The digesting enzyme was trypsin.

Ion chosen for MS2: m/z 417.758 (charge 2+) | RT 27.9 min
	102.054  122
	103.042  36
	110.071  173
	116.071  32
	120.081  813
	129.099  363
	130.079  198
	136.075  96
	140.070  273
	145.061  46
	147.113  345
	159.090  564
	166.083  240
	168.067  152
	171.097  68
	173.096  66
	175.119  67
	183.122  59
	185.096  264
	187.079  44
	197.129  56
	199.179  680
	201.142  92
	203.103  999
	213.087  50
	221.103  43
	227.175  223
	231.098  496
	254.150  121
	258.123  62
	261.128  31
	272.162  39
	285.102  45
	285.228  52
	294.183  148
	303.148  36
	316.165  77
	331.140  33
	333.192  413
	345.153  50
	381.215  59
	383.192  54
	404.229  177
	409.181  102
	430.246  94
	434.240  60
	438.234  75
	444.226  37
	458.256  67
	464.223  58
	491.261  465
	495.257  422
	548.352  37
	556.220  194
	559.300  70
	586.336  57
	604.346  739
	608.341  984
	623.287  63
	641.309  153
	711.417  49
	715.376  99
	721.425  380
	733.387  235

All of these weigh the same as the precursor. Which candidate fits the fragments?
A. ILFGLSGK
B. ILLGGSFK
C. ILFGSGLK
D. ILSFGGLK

B
b and y ions matched to peaks: 4 for A, 8 for B, 4 for C and 4 for D.

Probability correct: 99%
Matched peaks: 147.113 y1, 294.183 y2, 381.215 y3, 438.234 y4, 495.257 y5, 608.341 y6, 721.425 y7, 227.175 b2, 199.179 a2, 120.081 imm(F)